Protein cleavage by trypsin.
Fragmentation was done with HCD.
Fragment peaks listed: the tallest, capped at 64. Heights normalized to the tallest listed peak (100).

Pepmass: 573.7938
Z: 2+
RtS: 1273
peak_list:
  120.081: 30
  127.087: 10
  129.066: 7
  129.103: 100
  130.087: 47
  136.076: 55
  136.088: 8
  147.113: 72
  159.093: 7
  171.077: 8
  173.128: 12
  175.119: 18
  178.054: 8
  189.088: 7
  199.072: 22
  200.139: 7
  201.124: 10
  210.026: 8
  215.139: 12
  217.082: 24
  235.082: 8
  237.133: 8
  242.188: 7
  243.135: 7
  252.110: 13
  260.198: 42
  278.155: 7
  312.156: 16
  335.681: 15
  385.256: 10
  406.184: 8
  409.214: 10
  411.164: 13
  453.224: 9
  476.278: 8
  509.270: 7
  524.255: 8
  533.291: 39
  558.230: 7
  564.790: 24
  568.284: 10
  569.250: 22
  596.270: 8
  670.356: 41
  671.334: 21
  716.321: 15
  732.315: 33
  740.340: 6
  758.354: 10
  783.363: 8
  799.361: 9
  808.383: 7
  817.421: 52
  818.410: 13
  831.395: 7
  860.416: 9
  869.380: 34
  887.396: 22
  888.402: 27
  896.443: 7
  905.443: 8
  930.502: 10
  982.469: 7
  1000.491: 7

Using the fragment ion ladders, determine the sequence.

The precursor is at m/z 573.7938, its charge is 2+, and its neutral mass is 1145.573 Da.

y series from the C-terminal end, starting value H2O + H+ (19.018):
y1 147.113: +128.095 = K
y2 260.198: +113.085 = L/I
y4 476.278: +216.080 = possibly D + T, or E + S
y5 533.291: +57.013 = G
y6 670.356: +137.065 = H
y7 817.421: +147.065 = F
y8 930.502: +113.081 = L/I
Remaining mass between the last y ion and MH+: 216.08 = possibly D + T, or E + S

For the b series, read from the N-terminus and start from a proton (1.007):
b2 217.082: +216.075 = possibly D + T, or E + S
b 758.354: +541.272 = a gap of unknown composition
b 887.396: +129.042 = E
b 1000.491: +113.095 = L/I
From the final b ion to the full peptide (MH+, water subtracted): 128.08 = K

From b 758.354, y 476.278 and the neutral mass: 87.04 = S

What the steps support is {216.075}LFHGSELK; they leave the rest open. L stands for leucine or isoleucine, which have the same mass.

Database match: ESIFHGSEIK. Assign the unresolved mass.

ES accounts for the 216.075 gap (calc. 216.075).
Calculated mass 1145.572 Da; observed 1145.573 Da.

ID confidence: 99%
Assigned peaks:
147.113	y1
260.198	y2
476.278	y4
533.291	y5
670.356	y6
335.681	y6^2
817.421	y7
409.214	y7^2
930.502	y8
509.270	y9^2
217.082	b2
758.354	b7
887.396	b8
1000.491	b9
129.103	y1-18
130.087	y1-17
242.188	y2-18
199.072	b2-18
312.156	b3-18
740.340	b7-18
869.380	b8-18
982.469	b9-18
189.088	a2
564.790	prec-18^2
173.128	int SI-28
201.124	int SI
215.139	int EI-28
243.135	int EI
411.164	int HGSE
120.081	F immonium